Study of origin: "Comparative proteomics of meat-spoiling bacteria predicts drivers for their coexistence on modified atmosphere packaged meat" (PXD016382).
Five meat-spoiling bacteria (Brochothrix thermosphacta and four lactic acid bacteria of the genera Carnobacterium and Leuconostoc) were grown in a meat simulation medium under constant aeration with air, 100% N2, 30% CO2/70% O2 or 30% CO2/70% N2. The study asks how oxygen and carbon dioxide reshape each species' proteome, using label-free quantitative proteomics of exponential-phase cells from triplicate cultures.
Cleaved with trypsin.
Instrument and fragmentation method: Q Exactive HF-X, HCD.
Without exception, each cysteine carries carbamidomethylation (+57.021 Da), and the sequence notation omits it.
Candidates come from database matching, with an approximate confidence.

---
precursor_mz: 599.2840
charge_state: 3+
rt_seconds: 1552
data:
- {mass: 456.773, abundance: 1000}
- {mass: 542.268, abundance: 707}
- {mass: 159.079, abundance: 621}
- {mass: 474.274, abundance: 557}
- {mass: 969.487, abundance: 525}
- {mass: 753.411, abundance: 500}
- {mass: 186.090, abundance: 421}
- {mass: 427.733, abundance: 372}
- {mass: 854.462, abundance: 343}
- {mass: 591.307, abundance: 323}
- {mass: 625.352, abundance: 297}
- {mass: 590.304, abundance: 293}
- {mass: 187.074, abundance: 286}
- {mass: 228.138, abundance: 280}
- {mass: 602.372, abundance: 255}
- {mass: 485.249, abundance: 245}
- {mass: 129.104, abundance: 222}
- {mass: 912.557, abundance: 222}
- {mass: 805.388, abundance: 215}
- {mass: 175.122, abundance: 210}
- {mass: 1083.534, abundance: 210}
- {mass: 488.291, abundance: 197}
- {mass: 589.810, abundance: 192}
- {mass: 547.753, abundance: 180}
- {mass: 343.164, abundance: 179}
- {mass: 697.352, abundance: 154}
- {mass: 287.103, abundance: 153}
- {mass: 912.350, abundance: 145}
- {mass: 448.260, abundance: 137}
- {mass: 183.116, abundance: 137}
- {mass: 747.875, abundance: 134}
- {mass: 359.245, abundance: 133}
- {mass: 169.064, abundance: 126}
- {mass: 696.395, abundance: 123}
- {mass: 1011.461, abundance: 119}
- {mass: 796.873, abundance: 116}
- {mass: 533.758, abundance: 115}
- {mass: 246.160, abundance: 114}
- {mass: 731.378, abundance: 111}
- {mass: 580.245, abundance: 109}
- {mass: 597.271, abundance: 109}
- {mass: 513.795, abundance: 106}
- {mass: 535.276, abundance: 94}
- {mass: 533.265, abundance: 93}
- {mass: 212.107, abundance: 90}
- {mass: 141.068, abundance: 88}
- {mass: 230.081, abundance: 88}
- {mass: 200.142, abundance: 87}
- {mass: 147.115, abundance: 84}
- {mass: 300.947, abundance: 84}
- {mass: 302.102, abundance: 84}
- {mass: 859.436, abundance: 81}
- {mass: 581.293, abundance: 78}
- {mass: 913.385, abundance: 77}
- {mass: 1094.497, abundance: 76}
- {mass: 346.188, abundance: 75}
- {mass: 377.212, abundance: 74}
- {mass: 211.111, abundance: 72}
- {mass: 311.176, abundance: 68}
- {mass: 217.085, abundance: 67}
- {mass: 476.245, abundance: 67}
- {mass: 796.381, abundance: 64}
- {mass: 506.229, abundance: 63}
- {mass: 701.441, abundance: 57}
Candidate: DADTNEYKQQENNVK
Conf.: 99%
Modified residues: none
Theoretical neutral mass: 1794.8020 Da
Error: +15.6 ppm
Matched intensity: 23%
Cleavages seen: 8 of 14
Order taken from the database: D1-A2, N5-K8, N12-V14
Assignments: {"147.115": "y(1)", "474.274": "y(4)", "731.378": "y(6)", "859.436": "y(7)", "697.352": "y(11)(2+)", "747.875": "y(12)(2+)", "805.388": "y(13)(2+)", "187.074": "b(2)", "302.102": "b(3)", "597.271": "b(10)(2+)", "129.104": "y(1)-H2O", "796.381": "y(13)-H2O(2+)", "796.873": "y(13)-NH3(2+)", "169.064": "b(2)-H2O", "159.079": "a(2)"}
Probable second peptide in the scan: INDTGAHEIAR (2+), giving y(1) 175.122, b(2) 228.138, y(2) 246.160, b(3) 343.164, y(3) 359.245, y(4) 488.291, y(5) 625.352, y(7) 753.411, y(8) 854.462, y(9) 969.487, y(10) 1083.534